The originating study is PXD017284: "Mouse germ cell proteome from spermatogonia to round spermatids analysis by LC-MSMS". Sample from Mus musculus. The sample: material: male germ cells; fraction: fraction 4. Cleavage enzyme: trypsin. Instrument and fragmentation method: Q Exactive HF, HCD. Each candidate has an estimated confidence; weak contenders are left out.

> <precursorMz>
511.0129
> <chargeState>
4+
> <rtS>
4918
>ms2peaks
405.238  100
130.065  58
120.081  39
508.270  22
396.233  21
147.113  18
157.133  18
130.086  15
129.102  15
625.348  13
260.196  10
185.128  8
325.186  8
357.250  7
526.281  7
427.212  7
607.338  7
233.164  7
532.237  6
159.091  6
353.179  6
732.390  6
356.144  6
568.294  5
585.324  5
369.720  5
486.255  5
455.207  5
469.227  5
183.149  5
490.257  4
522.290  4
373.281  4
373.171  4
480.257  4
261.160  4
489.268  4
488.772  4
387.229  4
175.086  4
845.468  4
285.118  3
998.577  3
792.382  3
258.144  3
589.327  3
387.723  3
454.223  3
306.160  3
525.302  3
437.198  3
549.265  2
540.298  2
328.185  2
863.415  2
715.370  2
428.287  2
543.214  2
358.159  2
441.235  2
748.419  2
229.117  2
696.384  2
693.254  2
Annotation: 120.081 = F immonium | 129.102 = y1-H2O+ | 130.086 = y1-NH3+ | 147.113 = y1+ | 159.091 = W immonium | 258.144 = b2+ | 260.196 = y2+ | 328.185 = internal-DLV | 356.144 = b3-NH3+ | 357.250 = y3+ | 358.159 = internal-EDL | 373.171 = b3+ | 428.287 = y4+ | 469.227 = b4-NH3+ | 486.255 = b4+ | 525.302 = y5-NH3+ | 568.294 = b5-NH3+ | 585.324 = b5+ | 715.370 = b6-NH3+ | 732.390 = b6+ | 792.382 = y7+ | 845.468 = b7+ | 863.415 = y8+
Peptide call: KEDLVFIFWAPENAPLK with an aluminium ion in place of three protons (+23.958 Da) (unlocalised) (90%)
Observed mass: 2040.022 Da